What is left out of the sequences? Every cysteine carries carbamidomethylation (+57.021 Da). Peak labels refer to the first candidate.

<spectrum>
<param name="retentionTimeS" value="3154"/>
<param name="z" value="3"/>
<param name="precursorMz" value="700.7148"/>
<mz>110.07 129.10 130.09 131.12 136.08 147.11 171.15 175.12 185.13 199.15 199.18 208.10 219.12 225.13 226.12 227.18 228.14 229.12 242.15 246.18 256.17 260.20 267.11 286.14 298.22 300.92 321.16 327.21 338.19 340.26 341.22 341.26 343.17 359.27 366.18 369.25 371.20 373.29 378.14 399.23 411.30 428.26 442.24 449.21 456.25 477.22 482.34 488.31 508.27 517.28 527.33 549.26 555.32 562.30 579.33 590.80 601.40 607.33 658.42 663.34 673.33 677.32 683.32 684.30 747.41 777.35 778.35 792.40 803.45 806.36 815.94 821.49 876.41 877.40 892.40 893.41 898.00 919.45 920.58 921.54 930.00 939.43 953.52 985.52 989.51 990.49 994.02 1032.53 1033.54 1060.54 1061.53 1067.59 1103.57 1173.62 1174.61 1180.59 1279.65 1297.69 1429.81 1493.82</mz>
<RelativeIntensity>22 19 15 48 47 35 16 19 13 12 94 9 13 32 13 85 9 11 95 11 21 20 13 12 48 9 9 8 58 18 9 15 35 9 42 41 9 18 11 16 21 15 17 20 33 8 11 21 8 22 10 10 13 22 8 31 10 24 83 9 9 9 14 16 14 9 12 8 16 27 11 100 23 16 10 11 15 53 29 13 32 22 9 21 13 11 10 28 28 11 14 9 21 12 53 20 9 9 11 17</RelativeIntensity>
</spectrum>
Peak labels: y1+ 147.11, y2+ 260.20, y3+ 373.29, y4+ 488.31, y5+ 601.40, y6+ 658.42, y7+ 821.49, y9+ 1067.59, y11+ 1297.69, y13+ 1493.82, y13++ 747.41, y14++ 815.94, y16++ 930.00, y17++ 994.02, b2+ 242.15, b3+ 341.22, b5+ 607.33, b7+ 803.45, b9+ 1033.54, b9++ 517.28, b10+ 1180.59, b10++ 590.80, b11+ 1279.65, y1-H2O+ 129.10, y1-NH3+ 130.09, y13-CH4SO+ 1429.81, y16-CH4SO++ 898.00, y17-NH3++ 985.52, b2-NH3+ 225.13, b9-H2O++ 508.27, a5+ 579.33, internal GID 286.14, internal VEH 366.18, internal TEM(+15.99) 378.14, internal GIDL 399.23, internal YGID 449.21, internal PVTEM(+15.99)V 673.33, imm H 110.07, imm Y 136.08
Peptide: IQVEHPVTEM(+15.99)VYGIDLIK, probability 99%
Mods: oxidation on M10
Chemical formula: C95H154N22O29S
Calculated mass: 2099.0973 Da
Explained intensity: 43%
Cleavages seen: 15 of 17
Source protein: Biotin carboxylase (accC, A0A2X0Q9Z0)
Position in protein: 294-311
Species: Brochothrix thermosphacta
Order not shown by the fragments: P6-V7, T8-E9
Further peaks fit a co-eluting peptide: LLAAIIEQTADDK, charge 2, m/z 700.90; its peaks: b2+ 227.18, b3+ 298.22, b4+ 369.25, b5+ 482.34, y5+ 549.26, y6+ 677.32, y7+ 806.36, y8+ 919.45, y9+ 1032.53, y10+ 1103.57, y11+ 1174.61

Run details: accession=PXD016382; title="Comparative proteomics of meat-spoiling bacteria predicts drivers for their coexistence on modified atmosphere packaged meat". Sample conditions: material: bacterial cells; medium: meat simulation medium; time: exponential growth phase. Digestion protease: trypsin. Fragmentation by HCD; spectra measured on Q Exactive HF-X.